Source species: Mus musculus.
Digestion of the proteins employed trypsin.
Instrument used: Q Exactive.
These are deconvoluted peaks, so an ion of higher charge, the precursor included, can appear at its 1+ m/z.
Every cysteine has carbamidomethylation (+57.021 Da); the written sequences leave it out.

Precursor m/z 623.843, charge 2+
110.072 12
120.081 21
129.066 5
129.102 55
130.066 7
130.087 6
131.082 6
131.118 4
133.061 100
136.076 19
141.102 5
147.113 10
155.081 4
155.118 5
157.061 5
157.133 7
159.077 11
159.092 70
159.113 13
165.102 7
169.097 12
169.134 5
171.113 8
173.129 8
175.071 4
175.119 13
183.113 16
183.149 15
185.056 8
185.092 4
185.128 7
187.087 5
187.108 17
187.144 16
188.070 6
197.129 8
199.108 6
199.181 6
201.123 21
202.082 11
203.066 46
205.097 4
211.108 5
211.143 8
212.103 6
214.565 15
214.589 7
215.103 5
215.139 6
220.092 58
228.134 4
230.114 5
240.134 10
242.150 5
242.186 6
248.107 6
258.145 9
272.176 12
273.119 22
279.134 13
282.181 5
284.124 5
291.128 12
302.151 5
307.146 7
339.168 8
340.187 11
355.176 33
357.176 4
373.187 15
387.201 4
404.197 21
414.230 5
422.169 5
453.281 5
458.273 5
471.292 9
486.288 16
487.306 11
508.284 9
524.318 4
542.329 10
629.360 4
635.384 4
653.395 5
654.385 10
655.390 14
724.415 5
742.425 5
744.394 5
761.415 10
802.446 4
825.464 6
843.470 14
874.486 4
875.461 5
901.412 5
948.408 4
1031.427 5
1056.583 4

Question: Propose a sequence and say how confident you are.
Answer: VSWIKQTIASN
Posterior probability: 99%

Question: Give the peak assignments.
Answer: 133.061 = y1; 159.092 = immonium W; 159.113 = a2; 169.097 = b2-H2O; 187.108 = b2; 202.082 = y2-H2O; 203.066 = y2-NH3; 220.092 = y2; 273.119 = y3-H2O; 291.128 = y3; 355.176 = b3-H2O; 373.187 = b3; 387.201 = int. SWI; 471.292 = int. IKQT; 724.415 = b6-H2O; 742.425 = b6; 744.394 = y7-NH3; 761.415 = y7; 825.464 = b7-H2O; 843.470 = b7

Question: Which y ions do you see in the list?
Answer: y1, y2, y3 and y7.

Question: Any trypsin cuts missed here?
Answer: Yes; the enzyme missed 1, after K5.